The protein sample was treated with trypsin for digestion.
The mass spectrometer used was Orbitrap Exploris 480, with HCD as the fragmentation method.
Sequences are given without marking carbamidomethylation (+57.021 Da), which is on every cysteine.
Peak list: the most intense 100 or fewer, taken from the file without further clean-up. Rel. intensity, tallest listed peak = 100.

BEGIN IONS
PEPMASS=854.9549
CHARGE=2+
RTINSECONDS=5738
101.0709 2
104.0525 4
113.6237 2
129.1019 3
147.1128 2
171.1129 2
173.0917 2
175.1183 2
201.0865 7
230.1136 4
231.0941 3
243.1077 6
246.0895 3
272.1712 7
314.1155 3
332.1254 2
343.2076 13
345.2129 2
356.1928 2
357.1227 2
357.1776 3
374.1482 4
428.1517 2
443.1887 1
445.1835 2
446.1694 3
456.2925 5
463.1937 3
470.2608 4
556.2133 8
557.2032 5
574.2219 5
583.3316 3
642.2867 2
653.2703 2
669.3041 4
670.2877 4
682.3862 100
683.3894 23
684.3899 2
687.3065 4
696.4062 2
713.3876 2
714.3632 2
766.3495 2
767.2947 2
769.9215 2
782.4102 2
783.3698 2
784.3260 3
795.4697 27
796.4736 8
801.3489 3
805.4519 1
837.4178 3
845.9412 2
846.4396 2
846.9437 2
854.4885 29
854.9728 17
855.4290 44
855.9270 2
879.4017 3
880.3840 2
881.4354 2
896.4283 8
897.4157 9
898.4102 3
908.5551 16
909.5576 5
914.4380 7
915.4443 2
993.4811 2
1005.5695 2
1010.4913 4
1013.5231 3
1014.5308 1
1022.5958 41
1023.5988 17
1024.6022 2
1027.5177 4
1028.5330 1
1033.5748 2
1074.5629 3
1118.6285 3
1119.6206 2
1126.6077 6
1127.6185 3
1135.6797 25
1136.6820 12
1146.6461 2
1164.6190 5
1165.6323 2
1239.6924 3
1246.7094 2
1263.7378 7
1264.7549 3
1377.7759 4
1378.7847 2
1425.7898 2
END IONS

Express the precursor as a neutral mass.
1707.895 Da, calculated as (m/z − 1.00728) × 2.

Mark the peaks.
mz,ion
175.1183,y1 +R
272.1712,y2 +P
343.2076,y3 +A
456.2925,y4 +I
682.3862,y6 +PE
795.4697,y7 +I
908.5551,y8 +L
1022.5958,y9 +N
1135.6797,y10 +L
1263.7378,y11 +Q
1377.7759,y12 +N
201.0865,b2 +EA
332.1254,b3 +M
446.1694,b4 +N
574.2219,b5 +Q
687.3065,b6 +L
801.3489,b7 +N
914.4380,b8 +L
1027.5177,b9 +I
1005.5695,y9-17
1246.7094,y11-17
314.1155,b3-18
556.2133,b5-18
557.2032,b5-17
669.3041,b6-18
670.2877,b6-17
784.3260,b7-17
896.4283,b8-18
897.4157,b8-17
1010.4913,b9-17
173.0917,a2
845.9412,prec-18^2
846.4396,prec-17^2
243.1077,internal NQ
246.0895,internal MN
356.1928,internal NQL
374.1482,internal MNQ
445.1835,internal AMNQ
101.0709,imm. Q
104.0525,imm. M
683.3894,y6 M+1
684.3899,y6 M+2
796.4736,y7 M+1
846.9437,prec-17^2 M+1
909.5576,y8 M+1
915.4443,b8 M+1
1023.5988,y9 M+1
1024.6022,y9 M+2
1136.6820,y10 M+1
1378.7847,y12 M+1

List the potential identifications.
EAMNQLNLIPEIAPR
Match probability: 99%

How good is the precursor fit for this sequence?
m/z (calc) = 854.9562; error = -1.5 ppm.

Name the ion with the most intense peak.
Assignment for m/z 682.3862: y6, i.e. the last 6 residues (PEIAPR), charge 1+.

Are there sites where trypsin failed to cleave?
Count: 0.

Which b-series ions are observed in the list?
b2, b3, b4, b5, b6, b7, b8 and b9.